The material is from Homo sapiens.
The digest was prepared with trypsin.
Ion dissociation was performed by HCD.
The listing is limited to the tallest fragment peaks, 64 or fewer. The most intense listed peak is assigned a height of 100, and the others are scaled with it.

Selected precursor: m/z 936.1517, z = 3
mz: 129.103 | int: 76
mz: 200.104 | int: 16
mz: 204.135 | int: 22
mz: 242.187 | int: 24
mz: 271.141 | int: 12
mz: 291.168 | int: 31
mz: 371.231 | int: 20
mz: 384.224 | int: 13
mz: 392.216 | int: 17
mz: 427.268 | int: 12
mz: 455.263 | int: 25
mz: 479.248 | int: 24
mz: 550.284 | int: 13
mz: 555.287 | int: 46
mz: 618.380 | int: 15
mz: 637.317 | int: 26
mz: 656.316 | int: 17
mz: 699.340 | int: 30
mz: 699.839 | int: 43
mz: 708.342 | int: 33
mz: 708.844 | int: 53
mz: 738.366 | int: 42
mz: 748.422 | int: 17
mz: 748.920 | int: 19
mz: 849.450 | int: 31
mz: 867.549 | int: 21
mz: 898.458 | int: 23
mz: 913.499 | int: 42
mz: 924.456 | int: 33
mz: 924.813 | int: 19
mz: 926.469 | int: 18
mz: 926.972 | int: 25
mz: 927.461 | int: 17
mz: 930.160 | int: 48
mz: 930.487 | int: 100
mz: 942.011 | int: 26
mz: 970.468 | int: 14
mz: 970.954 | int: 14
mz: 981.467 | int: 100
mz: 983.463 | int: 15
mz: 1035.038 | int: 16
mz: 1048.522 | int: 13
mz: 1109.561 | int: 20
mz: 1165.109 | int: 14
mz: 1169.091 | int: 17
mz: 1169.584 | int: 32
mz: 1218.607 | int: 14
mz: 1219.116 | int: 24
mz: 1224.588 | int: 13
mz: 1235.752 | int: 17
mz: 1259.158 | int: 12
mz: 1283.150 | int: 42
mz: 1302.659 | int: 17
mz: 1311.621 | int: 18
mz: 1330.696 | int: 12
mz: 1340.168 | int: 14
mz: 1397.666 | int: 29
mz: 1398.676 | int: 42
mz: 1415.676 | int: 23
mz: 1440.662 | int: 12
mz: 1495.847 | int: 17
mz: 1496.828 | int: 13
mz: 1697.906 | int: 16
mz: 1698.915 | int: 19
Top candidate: LKEVLQRPASIMESDKGWTSASTSGK
Conf.: 99%
Molecular formula: C120H200N34O41S; Calculated monoisotopic mass: 2805.4331 Da; Precursor error: +0.1 ppm; Cleavages seen: 20 of 25; Protein match: Parathyroid hormone/parathyroid hormone-related peptide receptor (PTH1R, Q03431); Protein positions: 52-77; Observed mass: 2805.433 Da; Order not fixed by the main ion series: L5-Q6, P8-I11, G25-K26
Peak assignments:
mz: 129.103 | int: 76 | id: y1-H2O
mz: 200.104 | int: 16 | id: ?
mz: 204.135 | int: 22 | id: y2
mz: 242.187 | int: 24 | id: b2
mz: 271.141 | int: 12 | id: ?
mz: 291.168 | int: 31 | id: y3
mz: 371.231 | int: 20 | id: b3
mz: 384.224 | int: 13 | id: ?
mz: 392.216 | int: 17 | id: y4
mz: 427.268 | int: 12 | id: ?
mz: 455.263 | int: 25 | id: ?
mz: 479.248 | int: 24 | id: y5
mz: 550.284 | int: 13 | id: y6
mz: 555.287 | int: 46 | id: y11 2+
mz: 618.380 | int: 15 | id: b11 2+
mz: 637.317 | int: 26 | id: y7
mz: 656.316 | int: 17 | id: y13 2+
mz: 699.340 | int: 30 | id: ?
mz: 699.839 | int: 43 | id: ?
mz: 708.342 | int: 33 | id: ?
mz: 708.844 | int: 53 | id: ?
mz: 738.366 | int: 42 | id: y8
mz: 748.422 | int: 17 | id: b13 2+
mz: 748.920 | int: 19 | id: b13 2+ isotope
mz: 849.450 | int: 31 | id: b15 2+
mz: 867.549 | int: 21 | id: b7
mz: 898.458 | int: 23 | id: y25 3+
mz: 913.499 | int: 42 | id: b16 2+
mz: 924.456 | int: 33 | id: y9
mz: 924.813 | int: 19 | id: ?
mz: 926.469 | int: 18 | id: ?
mz: 926.972 | int: 25 | id: ?
mz: 927.461 | int: 17 | id: ?
mz: 930.160 | int: 48 | id: precursor-H2O 3+
mz: 930.487 | int: 100 | id: precursor-NH3 3+
mz: 942.011 | int: 26 | id: b17 2+
mz: 970.468 | int: 14 | id: y19 2+
mz: 970.954 | int: 14 | id: ?
mz: 981.467 | int: 100 | id: y10
mz: 983.463 | int: 15 | id: ?
mz: 1035.038 | int: 16 | id: b18 2+
mz: 1048.522 | int: 13 | id: y20 2+
mz: 1109.561 | int: 20 | id: y11
mz: 1165.109 | int: 14 | id: ?
mz: 1169.091 | int: 17 | id: y22 2+
mz: 1169.584 | int: 32 | id: y22 2+ isotope
mz: 1218.607 | int: 14 | id: y23 2+
mz: 1219.116 | int: 24 | id: y23 2+ isotope
mz: 1224.588 | int: 13 | id: y12
mz: 1235.752 | int: 17 | id: b11
mz: 1259.158 | int: 12 | id: ?
mz: 1283.150 | int: 42 | id: y24 2+
mz: 1302.659 | int: 17 | id: ?
mz: 1311.621 | int: 18 | id: y13
mz: 1330.696 | int: 12 | id: ?
mz: 1340.168 | int: 14 | id: ?
mz: 1397.666 | int: 29 | id: ?
mz: 1398.676 | int: 42 | id: ?
mz: 1415.676 | int: 23 | id: ?
mz: 1440.662 | int: 12 | id: y14
mz: 1495.847 | int: 17 | id: b13
mz: 1496.828 | int: 13 | id: ?
mz: 1697.906 | int: 16 | id: b15
mz: 1698.915 | int: 19 | id: b15 isotope